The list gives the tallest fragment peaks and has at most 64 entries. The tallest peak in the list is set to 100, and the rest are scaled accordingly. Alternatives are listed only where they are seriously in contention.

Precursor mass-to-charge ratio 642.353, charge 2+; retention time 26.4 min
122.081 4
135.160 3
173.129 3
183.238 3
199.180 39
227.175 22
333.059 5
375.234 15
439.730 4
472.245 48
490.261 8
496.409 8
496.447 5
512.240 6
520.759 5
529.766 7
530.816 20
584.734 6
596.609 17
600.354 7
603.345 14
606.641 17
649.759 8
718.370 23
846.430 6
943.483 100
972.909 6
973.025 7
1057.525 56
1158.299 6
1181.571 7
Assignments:
m/z 375.234: y3 +SIR
m/z 490.261: y4 +D
m/z 603.345: y5 +L
m/z 718.370: y6 +D
m/z 846.430: y7 +Q
m/z 943.483: y8 +P
m/z 472.245: y8^2+
m/z 1057.525: y9 +N
m/z 227.175: b2 +II
m/z 520.759: y9-NH3^2+
m/z 199.180: a2
Possible sequences:
#1 IINPQDLDSIR	0.99
Mods: none
Molecular formula: C55H94N16O19
Calculated mass: 1282.6881 Da
Bond coverage: 7 of 10
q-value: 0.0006
Protein: EF-hand domain-containing protein (SS50377_14016, V6LP63)
Taxon: Spironucleus salmonicida
Measured neutral mass: 1282.691 Da

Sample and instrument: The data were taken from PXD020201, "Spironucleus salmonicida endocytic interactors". Organism(s): Spironucleus salmonicida. Conditions of this sample: extract: native anti-HA co-immunoprecipitation eluate. Digested with trypsin. MS instrument: Orbitrap Fusion Lumos.